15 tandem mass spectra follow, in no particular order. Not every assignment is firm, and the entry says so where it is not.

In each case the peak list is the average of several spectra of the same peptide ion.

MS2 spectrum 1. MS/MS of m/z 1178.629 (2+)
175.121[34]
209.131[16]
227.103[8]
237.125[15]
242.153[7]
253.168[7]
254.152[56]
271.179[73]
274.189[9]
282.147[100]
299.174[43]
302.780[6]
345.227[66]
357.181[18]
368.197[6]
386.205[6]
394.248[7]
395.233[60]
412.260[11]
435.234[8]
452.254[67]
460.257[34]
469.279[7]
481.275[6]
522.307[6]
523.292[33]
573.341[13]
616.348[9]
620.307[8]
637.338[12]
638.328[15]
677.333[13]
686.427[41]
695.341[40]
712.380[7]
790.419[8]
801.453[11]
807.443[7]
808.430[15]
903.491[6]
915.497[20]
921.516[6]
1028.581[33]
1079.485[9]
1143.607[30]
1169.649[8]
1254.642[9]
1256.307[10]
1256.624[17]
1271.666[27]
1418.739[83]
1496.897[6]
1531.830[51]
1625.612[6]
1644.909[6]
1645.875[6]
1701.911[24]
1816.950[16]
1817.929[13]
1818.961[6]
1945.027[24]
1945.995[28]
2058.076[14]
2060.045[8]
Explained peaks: 175.121 (y1); 242.153 (int IGA); 271.179 (a2); 274.189 (y2); 282.147 (b2-NH3); 299.174 (b2); 345.227 (y3); 357.181 (int QDL); 394.248 (b3-H2O); 395.233 (b3-NH3); 412.260 (b3); 452.254 (b4-NH3); 460.257 (y4); 469.279 (b4); 522.307 (b5-H2O); 523.292 (b5-NH3); 573.341 (y5); 637.338 (b6-H2O); 638.328 (b6-NH3); 686.427 (y6); 695.341 (b7-NH3); 712.380 (b7); 801.453 (y7); 807.443 (b8-H2O); 808.430 (b8-NH3); 915.497 (y8); 921.516 (b9-NH3); 1028.581 (y9); 1143.607 (y10); 1169.649 (prec-H2O^2); 1254.642 (y11-NH3); 1271.666 (y11); 1418.739 (y12); 1531.830 (y13); 1644.909 (y14); 1701.911 (y15); 1816.950 (y16); 1817.929 (y16 M+1); 1818.961 (y16 M+2); 1945.027 (y18); 2058.076 (y19)
Peptide call: [+57.0215]-QIIGADGLIFQDLNDLIDAVR, probability 0.99
Protein's organism: Escherichia coli

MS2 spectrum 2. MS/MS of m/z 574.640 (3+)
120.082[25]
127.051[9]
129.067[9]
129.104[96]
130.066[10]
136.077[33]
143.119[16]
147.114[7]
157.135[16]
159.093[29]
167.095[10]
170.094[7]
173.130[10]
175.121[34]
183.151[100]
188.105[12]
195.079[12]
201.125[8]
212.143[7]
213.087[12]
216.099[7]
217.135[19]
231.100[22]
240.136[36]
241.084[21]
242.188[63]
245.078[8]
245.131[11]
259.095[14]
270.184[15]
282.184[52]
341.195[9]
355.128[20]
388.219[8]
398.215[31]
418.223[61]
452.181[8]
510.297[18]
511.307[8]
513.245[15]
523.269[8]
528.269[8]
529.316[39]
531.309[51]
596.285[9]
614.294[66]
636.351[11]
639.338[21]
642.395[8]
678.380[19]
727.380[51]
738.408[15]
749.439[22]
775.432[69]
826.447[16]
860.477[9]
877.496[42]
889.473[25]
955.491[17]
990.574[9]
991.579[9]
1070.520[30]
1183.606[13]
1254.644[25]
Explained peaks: 127.051 (b2-H2O); 129.104 (y1-H2O); 147.114 (y1); 240.136 (b3-H2O); 282.184 (int PIA); 341.195 (y2); 398.215 (y3); 510.297 (int PIALD); 511.307 (int PIALD M+1); 513.245 (y4); 596.285 (y5-H2O); 614.294 (y5); 639.338 (int PIALDE); 727.380 (y6); 826.447 (y7); 955.491 (y8); 1070.520 (y9); 1183.606 (y10); 1254.644 (y11)
Peptide call: GSLPIALDEVITDGH[+57.0215]K, probability 0.98
Protein's organism: Escherichia coli

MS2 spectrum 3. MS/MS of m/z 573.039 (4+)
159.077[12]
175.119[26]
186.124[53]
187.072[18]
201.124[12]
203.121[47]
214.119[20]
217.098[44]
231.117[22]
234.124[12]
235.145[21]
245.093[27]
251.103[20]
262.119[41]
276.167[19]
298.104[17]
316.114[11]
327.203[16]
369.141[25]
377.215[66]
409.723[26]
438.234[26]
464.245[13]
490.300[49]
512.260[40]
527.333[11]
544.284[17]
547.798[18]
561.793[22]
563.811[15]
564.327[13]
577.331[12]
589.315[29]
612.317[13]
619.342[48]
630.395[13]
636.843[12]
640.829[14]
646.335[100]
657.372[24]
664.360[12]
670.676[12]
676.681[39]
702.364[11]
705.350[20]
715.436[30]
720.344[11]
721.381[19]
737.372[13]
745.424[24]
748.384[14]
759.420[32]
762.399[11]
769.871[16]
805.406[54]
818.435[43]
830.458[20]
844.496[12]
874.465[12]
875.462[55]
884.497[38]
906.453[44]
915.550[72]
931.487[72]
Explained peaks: 175.119 (y1); 234.124 (a2); 245.093 (b2-NH3); 262.119 (b2); 276.167 (y2); 298.104 (int GEE-H2O); 316.114 (int GEE); 377.215 (y3); 490.300 (y4); 619.342 (y5); 676.681 (y18^3); 748.384 (y6); 805.406 (y7); 906.453 (y8)
Peptide call: FNPPKVEGK[+57.0215]DDVTGEELTTR, probability 0.20 or FNPPK[+57.0215]VEGKDDVTGEELTTR, probability 0.20 or FNPPKVE[+57.0215]GKDDVTGEELTTR, probability 0.15 or FNPPKVEGKDD[+57.0215]VTGEELTTR, probability 0.15
The doubt is over which residue is modified.

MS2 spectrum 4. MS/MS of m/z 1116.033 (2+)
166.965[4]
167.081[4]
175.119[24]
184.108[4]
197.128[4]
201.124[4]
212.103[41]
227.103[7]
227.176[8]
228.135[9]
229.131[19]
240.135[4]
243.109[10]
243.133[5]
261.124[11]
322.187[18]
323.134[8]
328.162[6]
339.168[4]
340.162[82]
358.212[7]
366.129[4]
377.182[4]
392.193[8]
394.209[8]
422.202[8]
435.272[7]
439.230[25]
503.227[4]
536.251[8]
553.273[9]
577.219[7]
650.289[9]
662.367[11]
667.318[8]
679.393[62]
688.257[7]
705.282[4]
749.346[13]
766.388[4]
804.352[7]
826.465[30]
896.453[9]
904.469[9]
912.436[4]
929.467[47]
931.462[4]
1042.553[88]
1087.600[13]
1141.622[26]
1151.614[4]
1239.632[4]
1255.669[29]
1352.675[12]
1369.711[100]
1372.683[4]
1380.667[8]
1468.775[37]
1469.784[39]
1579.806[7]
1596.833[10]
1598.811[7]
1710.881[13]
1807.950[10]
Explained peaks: 175.119 (y1); 322.187 (y2); 366.129 (b3); 435.272 (y3); 577.219 (b5); 662.367 (y5-NH3); 679.393 (y5); 688.257 (b6-NH3); 705.282 (b6); 804.352 (b7); 826.465 (y6)
Peptide call: SDYPNQVN[+0.9840]NVLC[+57.0215]FPFIFR, probability 0.50 or SDYPNQVNN[+0.9840]VLC[+57.0215]FPFIFR, probability 0.50
The doubt is over which residue is modified.
Protein's organism: Escherichia coli

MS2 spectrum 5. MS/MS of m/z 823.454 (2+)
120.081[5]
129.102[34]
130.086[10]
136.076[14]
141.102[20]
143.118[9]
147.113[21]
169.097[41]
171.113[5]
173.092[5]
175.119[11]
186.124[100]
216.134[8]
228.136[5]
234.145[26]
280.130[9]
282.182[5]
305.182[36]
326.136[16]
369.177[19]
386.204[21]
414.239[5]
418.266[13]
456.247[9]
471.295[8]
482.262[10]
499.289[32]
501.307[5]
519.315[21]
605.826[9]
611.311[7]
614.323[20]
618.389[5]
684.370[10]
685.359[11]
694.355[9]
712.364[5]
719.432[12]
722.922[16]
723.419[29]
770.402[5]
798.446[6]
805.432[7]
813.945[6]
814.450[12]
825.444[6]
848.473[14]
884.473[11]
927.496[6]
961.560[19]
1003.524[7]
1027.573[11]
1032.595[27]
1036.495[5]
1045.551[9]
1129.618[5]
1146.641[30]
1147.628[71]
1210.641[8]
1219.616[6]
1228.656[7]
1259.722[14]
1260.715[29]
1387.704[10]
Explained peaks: 129.102 (y1-H2O); 130.086 (y1-NH3); 147.113 (y1); 173.092 (a2); 216.134 (y2-H2O); 228.136 (int IN); 234.145 (y2); 305.182 (y3); 369.177 (b3-H2O); 414.239 (int K[+58.0055]IN); 418.266 (y4); 482.262 (b4-H2O); 501.307 (y5-H2O); 519.315 (y5); 605.826 (b11-H2O^2); 614.323 (b5); 618.389 (y6); 685.359 (b6); 719.432 (y7); 723.419 (y13^2); 798.446 (b7); 814.450 (prec-H2O^2); 848.473 (y8); 927.496 (b8); 961.560 (y9); 1032.595 (y10); 1129.618 (y11-NH3); 1146.641 (y11); 1210.641 (b11-H2O); 1228.656 (b11); 1259.722 (y12)
Peptide call: AEK[+58.0055]INALETVTIASK, probability 0.99
Protein's organism: Escherichia coli

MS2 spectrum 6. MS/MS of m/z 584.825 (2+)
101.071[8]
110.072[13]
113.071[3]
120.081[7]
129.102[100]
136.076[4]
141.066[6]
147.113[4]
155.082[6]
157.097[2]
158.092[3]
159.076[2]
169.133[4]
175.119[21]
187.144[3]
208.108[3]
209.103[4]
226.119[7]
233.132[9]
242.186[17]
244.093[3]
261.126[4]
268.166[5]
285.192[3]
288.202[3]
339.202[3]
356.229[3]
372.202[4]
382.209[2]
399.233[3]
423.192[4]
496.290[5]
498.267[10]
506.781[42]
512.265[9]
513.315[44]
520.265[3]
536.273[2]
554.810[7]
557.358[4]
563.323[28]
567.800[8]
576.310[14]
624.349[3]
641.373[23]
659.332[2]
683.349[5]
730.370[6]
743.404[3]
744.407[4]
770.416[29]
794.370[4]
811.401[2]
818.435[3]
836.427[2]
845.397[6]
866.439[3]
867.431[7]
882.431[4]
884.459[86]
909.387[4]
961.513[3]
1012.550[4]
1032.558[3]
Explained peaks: 101.071 (immonium Q); 129.102 (a1); 157.097 (b1); 158.092 (y1-NH3); 175.119 (y1); 226.119 (int QP); 244.093 (int NE); 268.166 (b2-NH3); 285.192 (b2); 288.202 (y2); 339.202 (int PQI); 382.209 (b3-NH3); 399.233 (b3); 496.290 (y4-NH3); 498.267 (y8-NH3^2); 506.781 (y8^2); 513.315 (y4); 576.310 (prec-NH3^2); 624.349 (y5-NH3); 641.373 (y5); 770.416 (y6); 867.431 (y7-NH3); 884.459 (y7); 1012.550 (y8)
Peptide call: [+43.0058]-LKNEQPQIR, probability 0.99
Protein's organism: Escherichia coli

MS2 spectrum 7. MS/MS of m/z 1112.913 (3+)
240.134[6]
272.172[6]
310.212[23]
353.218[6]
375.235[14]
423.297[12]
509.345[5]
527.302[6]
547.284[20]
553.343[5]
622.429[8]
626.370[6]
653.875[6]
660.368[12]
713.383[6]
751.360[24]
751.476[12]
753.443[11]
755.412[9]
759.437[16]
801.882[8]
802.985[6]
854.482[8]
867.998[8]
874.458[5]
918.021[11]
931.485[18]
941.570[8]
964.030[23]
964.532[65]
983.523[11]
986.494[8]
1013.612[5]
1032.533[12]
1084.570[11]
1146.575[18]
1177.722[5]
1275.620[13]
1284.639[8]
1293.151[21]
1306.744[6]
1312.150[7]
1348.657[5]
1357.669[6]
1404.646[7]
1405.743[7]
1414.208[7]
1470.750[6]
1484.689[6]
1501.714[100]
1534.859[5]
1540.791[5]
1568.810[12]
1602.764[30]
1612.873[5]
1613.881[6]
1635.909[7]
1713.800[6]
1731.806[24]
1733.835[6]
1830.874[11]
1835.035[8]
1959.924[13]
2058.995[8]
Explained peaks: 310.212 (int PVL); 375.235 (y3); 423.297 (int PVLL); 509.345 (b5); 547.284 (y5); 622.429 (b6); 660.368 (y6); 751.360 (y14^2); 751.476 (b7); 759.437 (y7); 801.882 (y15^2); 867.998 (b15^2); 874.458 (y8); 931.485 (y9); 1032.533 (y10); 1146.575 (y11); 1275.620 (y12); 1284.639 (y23-H2O^2); 1484.689 (y14-NH3); 1501.714 (y14); 1602.764 (y15); 1713.800 (y16-H2O); 1731.806 (y16); 1830.874 (y17); 1959.924 (y18); 2058.995 (y19)
Peptide call: AKPVLLEPIMK[+58.0055]VEVETPEENTGDVIGDLSR, probability 0.99
Protein's organism: Escherichia coli

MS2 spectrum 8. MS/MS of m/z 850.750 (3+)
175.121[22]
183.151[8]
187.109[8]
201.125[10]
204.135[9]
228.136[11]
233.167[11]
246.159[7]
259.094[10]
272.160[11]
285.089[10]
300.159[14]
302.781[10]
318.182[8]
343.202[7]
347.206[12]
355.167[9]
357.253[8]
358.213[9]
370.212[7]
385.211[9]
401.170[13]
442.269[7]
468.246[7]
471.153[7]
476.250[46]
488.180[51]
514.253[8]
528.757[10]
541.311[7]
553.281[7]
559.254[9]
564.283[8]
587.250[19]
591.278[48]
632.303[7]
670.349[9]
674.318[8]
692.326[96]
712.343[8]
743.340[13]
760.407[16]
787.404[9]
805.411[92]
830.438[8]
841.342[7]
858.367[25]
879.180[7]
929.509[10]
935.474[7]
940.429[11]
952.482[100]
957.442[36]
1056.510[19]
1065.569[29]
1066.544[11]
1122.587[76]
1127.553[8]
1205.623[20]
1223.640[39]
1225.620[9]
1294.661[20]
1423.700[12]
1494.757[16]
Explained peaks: 175.121 (y1); 246.159 (y2); 272.160 (int TGL); 300.159 (int VAE); 318.182 (int GLF); 343.202 (int ATGL); 347.206 (y3); 385.211 (int DVVA); 401.170 (int DE[+57.0215]V); 476.250 (y4); 488.180 (b3); 553.281 (y10-NH3^2); 559.254 (a4); 587.250 (b4); 591.278 (y5); 674.318 (y6-H2O); 692.326 (y6); 743.340 (b6); 787.404 (y7-H2O); 805.411 (y7); 858.367 (b7); 952.482 (y8); 957.442 (b8); 1056.510 (b9); 1065.569 (y9); 1122.587 (y10); 1127.553 (b10); 1205.623 (y11-H2O); 1223.640 (y11); 1294.661 (y12); 1423.700 (y13); 1494.757 (y14)
Peptide call: WDE[+57.0215]VGVDVVAEATGLFLTDETAR, probability 0.45 or [+57.0215]-WDEVGVDVVAEATGLFLTDETAR, probability 0.40 or WD[+57.0215]EVGVDVVAEATGLFLTDETAR, probability 0.10
The doubt is over which residue is modified.
Protein's organism: Escherichia coli

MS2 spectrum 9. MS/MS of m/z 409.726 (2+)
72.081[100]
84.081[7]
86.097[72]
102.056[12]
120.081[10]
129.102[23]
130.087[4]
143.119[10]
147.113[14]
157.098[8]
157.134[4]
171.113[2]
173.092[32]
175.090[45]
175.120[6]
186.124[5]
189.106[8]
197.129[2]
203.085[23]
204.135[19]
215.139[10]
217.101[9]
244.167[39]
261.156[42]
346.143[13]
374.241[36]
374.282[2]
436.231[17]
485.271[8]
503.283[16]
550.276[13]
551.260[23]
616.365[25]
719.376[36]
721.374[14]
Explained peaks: 72.081 (immonium V); 84.081 (immonium K-NH3); 86.097 (immonium L/I); 102.056 (immonium E); 129.102 (y1-H2O); 130.087 (y1-NH3); 143.119 (int LG-CO); 147.113 (y1); 171.113 (int LG); 175.090 (a2); 186.124 (y2-H2O); 189.106 (int CL-CO); 203.085 (b2); 204.135 (y2); 217.101 (int CL); 261.156 (y3); 346.143 (int CLE); 374.241 (y4); 485.271 (y5-H2O); 503.283 (y5); 616.365 (y6); 719.376 (y7)
Peptide call: VCLELGGK, probability 0.99
Protein's organism: Escherichia coli

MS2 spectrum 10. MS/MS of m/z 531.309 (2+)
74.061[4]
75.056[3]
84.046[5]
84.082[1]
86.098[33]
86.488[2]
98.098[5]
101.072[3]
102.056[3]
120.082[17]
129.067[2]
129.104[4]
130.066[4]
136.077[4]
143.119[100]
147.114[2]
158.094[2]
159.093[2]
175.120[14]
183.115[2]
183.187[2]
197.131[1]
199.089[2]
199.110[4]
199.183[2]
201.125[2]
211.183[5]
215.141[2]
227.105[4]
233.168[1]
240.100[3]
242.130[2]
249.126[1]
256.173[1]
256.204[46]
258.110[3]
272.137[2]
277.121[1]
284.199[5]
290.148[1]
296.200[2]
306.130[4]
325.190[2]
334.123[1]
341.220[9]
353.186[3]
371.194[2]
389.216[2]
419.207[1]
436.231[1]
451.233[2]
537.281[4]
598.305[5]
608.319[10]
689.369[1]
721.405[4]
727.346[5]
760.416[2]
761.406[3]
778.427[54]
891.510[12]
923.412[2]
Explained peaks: 74.061 (immonium T); 86.098 (immonium L/I); 120.082 (immonium F); 143.119 (a1); 158.094 (y1-NH3); 175.120 (y1); 249.126 (int TF); 256.204 (a2); 272.137 (y2-NH3); 284.199 (b2); 341.220 (b3); 419.207 (y3-NH3); 436.231 (y3); 537.281 (y4); 608.319 (y5); 721.405 (y6); 760.416 (y7-H2O); 761.406 (y7-NH3); 778.427 (y7); 891.510 (y8)
Peptide call: [+57.0215]-IIGLATFNR, probability 0.99
Protein's organism: Escherichia coli

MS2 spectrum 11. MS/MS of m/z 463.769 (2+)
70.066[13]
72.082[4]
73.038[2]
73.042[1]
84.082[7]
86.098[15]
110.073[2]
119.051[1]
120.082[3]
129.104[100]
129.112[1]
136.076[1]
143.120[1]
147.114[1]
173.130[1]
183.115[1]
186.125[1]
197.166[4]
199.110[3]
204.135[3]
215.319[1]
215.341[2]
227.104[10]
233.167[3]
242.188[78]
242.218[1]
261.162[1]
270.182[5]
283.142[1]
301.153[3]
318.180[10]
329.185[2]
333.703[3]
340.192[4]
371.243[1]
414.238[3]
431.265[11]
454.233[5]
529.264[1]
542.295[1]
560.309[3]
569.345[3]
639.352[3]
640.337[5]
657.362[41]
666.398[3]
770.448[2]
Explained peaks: 70.066 (immonium P); 72.082 (immonium V); 84.082 (immonium K-NH3); 86.098 (immonium L/I); 129.104 (a1); 147.114 (y1); 186.125 (y2-H2O); 199.110 (int PE-CO); 204.135 (y2); 227.104 (int PE); 242.188 (a2); 270.182 (b2); 301.153 (y3-NH3); 318.180 (y3); 329.185 (y6^2); 340.192 (int LPE); 414.238 (y4-NH3); 431.265 (y4); 454.233 (int PELN); 542.295 (y5-H2O); 560.309 (y5); 639.352 (y6-H2O); 640.337 (y6-NH3); 657.362 (y6); 770.448 (y7)
Peptide call: [+57.0215]-VLPELNGK, probability 0.99
Protein's organism: Escherichia coli

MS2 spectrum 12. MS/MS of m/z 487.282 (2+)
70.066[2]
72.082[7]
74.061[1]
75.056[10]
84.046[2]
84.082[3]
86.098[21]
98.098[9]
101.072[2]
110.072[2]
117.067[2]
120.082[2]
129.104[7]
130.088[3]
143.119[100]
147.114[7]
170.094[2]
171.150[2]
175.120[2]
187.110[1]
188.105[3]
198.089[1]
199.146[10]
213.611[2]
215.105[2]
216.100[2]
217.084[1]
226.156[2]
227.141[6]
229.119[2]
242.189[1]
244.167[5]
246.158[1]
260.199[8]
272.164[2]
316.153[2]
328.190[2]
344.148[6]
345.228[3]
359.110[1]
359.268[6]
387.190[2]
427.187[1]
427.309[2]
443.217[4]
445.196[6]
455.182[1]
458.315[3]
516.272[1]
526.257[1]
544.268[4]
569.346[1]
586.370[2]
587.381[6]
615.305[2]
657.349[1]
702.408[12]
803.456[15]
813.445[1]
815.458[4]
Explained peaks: 72.082 (immonium V); 74.061 (immonium T); 84.046 (immonium E-H2O); 84.082 (immonium K-NH3); 86.098 (immonium L/I); 129.104 (y1-H2O); 130.088 (y1-NH3); 143.119 (a1); 147.114 (y1); 187.110 (int DV-CO); 215.105 (int DV); 217.084 (int TD); 229.119 (int VE); 242.189 (y2-H2O); 244.167 (a2); 260.199 (y2); 272.164 (b2); 316.153 (int TDV); 328.190 (int VEV); 344.148 (int DVE); 359.268 (y3); 387.190 (b3); 443.217 (int DVEV); 445.196 (int TDVE); 587.381 (y5); 615.305 (b5); 702.408 (y6); 803.456 (y7)
Peptide call: [+57.0215]-ITDVEVLK, probability 0.99
Protein's organism: Escherichia coli

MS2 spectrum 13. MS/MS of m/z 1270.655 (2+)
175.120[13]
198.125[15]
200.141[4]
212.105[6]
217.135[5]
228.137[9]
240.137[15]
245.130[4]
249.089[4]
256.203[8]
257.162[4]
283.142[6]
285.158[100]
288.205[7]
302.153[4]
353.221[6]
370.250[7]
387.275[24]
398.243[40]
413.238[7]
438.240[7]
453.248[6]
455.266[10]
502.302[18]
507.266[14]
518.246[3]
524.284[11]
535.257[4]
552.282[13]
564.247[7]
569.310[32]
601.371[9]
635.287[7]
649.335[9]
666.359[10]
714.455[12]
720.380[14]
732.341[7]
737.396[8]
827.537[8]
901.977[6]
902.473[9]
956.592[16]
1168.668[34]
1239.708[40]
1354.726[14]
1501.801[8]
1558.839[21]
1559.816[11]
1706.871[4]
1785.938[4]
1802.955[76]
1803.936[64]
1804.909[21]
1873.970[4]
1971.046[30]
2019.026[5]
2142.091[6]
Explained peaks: 175.120 (y1); 200.141 (int NI-CO); 212.105 (int NP); 217.135 (int PF-CO); 228.137 (int NI); 245.130 (int PF); 283.142 (int NPA); 285.158 (int NIG); 288.205 (y2); 302.153 (int PFG); 370.250 (y3-NH3); 387.275 (y3); 438.240 (b4-H2O); 502.302 (y4); 552.282 (b5-H2O); 564.247 (int PFGFD); 601.371 (y5); 635.287 (int PFGFDA); 649.335 (b6-H2O); 714.455 (y6); 720.380 (b7-H2O); 827.537 (y7); 901.977 (y16^2); 902.473 (y16^2 M+1); 956.592 (y8); 1168.668 (y10); 1239.708 (y11); 1354.726 (y12); 1501.801 (y13); 1558.839 (y14); 1785.938 (y16-NH3); 1802.955 (y16); 1803.936 (y16 M+1); 1873.970 (y17); 1971.046 (y18); 2142.091 (y20)
Peptide call: [+58.0055]-LNIGNPAPFGFDAPDEILVDVIR, probability 0.99
Protein's organism: Escherichia coli

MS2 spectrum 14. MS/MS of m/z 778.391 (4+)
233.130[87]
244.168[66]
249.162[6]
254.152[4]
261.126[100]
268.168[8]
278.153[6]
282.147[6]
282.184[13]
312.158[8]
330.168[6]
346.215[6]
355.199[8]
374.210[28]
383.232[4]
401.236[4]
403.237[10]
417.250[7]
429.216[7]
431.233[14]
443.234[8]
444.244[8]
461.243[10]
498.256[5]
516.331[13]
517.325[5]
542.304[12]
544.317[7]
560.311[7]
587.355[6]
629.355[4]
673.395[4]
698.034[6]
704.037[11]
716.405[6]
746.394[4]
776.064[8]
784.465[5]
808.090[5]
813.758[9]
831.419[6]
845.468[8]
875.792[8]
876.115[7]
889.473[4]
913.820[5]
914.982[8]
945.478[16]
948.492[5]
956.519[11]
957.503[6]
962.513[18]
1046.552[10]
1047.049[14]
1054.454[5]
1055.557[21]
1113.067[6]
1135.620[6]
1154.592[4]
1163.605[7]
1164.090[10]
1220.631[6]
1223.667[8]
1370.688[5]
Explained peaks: 233.130 (a2); 244.168 (y2); 261.126 (b2); 312.158 (int LTD-H2O); 330.168 (int LTD); 346.215 (a3); 355.199 (y3-H2O); 374.210 (b3); 443.234 (b4-H2O); 444.244 (y4); 461.243 (b4); 542.304 (b5-H2O); 560.311 (b5); 673.395 (b6); 784.465 (y7); 831.419 (y16-H2O^2); 889.473 (b8); 956.519 (y9); 1223.667 (y12-CH4SO)
Peptide call: PYISVLTDPTMGGVSASFAM[+15.9949]LGDLNIAEPK, probability 0.55 or PYISVLTDPTM[+15.9949]GGVSASFAMLGDLNIAEPK, probability 0.30
The doubt is over which residue is modified.
Protein's organism: Escherichia coli

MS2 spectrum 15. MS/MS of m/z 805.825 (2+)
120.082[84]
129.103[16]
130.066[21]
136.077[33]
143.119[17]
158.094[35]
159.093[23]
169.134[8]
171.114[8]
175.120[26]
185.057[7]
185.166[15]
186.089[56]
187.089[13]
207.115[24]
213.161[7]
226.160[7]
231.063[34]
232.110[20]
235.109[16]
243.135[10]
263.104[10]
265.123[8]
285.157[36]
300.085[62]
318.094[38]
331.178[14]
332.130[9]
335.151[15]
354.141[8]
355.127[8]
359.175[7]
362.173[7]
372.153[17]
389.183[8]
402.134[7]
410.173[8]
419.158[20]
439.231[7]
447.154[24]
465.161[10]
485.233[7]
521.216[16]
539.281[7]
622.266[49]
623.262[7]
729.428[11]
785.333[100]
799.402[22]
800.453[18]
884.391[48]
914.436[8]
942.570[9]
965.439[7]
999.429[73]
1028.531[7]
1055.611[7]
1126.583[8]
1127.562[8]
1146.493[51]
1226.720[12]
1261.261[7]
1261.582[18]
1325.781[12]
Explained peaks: 120.082 (immonium F); 136.077 (immonium Y); 158.094 (y1-NH3); 175.120 (y1); 207.115 (int SF-CO); 231.063 (b2); 235.109 (int SF); 263.104 (int FD); 265.123 (int YT); 300.085 (b3-H2O); 318.094 (b3); 335.151 (y2); 362.173 (int FDV); 410.173 (int FFD); 447.154 (b4-H2O); 465.161 (b4); 521.216 (y3); 622.266 (y4); 623.262 (y4 M+1); 785.333 (y5); 884.391 (y6); 999.429 (y7); 1146.493 (y8)
Peptide call: DDSFFDVYTE[+57.0215]C[+57.0215]R, probability 0.99
Protein's organism: Escherichia coli

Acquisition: Sample origin: Escherichia coli. Fragmentation type: HCD.